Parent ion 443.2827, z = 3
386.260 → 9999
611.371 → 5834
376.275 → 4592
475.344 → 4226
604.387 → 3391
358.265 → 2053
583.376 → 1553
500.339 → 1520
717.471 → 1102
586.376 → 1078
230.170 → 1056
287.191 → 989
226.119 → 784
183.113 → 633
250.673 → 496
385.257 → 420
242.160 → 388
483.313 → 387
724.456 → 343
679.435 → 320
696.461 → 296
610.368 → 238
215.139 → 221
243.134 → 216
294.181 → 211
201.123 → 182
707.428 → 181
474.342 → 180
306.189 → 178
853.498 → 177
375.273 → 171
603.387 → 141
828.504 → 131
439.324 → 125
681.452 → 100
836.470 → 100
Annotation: 376.275 [y1], 475.344 [y2], 604.387 [y3], 717.471 [y4], 287.191 [b1], 386.260 [b2], 483.313 [b3], 611.371 [b4], 724.456 [b5], 853.498 [b6], 586.376 [y3-H2O], 294.181 [y3-NH3²⁺], 828.504 [y5-NH3], 707.428 [b5-NH3], 836.470 [b6-NH3], 358.265 [a2], 583.376 [a4], 696.461 [a5], 215.139 [IE-CO internal], 226.119 [PQ internal], 243.134 [IE internal], 230.170 [tag ion]
Best match: [TMT6plex]-GVPQIEVK[TMT6plex] (confidence 99%)
Mods: a TMT 6/10/11-plex tag on the N-terminus and a TMT 6/10/11-plex tag on K8 | Formula: C55[13C]8H108N12[15N]2O16 | Calculated mass: 1326.8277 Da | Error: -1.1 ppm | Share of listed intensity explained: 88% | Cleavages seen: 7 of 7 | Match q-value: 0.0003

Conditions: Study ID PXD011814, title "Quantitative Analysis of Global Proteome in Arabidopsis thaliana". Species sampled: Arabidopsis thaliana. Quantitative proteomics of Arabidopsis thaliana seedlings comparing the gr1 mutant with wild type. Samples were TMT 6-plex labelled, pooled and fractionated by high pH reverse-phase HPLC, so each run is one fraction of the mixed sample. Recorded for this sample: material: seedling. Digestion was done with trypsin. MS2 spectra: HCD, acquired on Q Exactive.